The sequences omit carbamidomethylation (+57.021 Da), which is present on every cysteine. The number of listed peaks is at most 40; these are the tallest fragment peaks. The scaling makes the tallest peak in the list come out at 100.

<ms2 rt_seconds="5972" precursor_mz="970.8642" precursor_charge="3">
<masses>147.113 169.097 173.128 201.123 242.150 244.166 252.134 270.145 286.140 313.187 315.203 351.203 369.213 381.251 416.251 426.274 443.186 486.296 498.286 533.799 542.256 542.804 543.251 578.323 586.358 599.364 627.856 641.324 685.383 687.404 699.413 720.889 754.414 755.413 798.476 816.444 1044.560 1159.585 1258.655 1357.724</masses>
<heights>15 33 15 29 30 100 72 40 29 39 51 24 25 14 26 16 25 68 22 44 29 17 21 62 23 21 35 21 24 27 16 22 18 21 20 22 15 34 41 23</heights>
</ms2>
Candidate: QLAISTALQSAAVDALVVDDLETGLTAPK, 99%
Calculated monoisotopic mass: 2909.5597 Da; Precursor mass error: +3.8 ppm; Matched intensity: 59%; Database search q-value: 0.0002; Residues whose order the peaks leave open: Q1-L2, S5-A7, Q9-L16, D20-L21, G24-L25
Peak assignments: y1 at 147.113, internal AP at 169.097, internal IS-CO at 173.128, internal IS at 201.123, b2 at 242.150, y2 at 244.166, internal TAP-H2O at 252.134, internal TAP at 270.145, internal AVD at 286.140, b3 at 313.187, y3 at 315.203, y4 at 416.251, b4 at 426.274, y6 at 586.358, b7 at 685.383, y7 at 687.404, b8 at 798.476, y8 at 816.444, y10 at 1044.560, y11 at 1159.585, y12 at 1258.655, y13 at 1357.724

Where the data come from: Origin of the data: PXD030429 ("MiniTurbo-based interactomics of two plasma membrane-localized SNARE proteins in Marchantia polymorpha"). Species of origin: Marchantia polymorpha. The proteins underwent trypsin digestion. Fragment spectra were generated by HCD and measured on Q Exactive.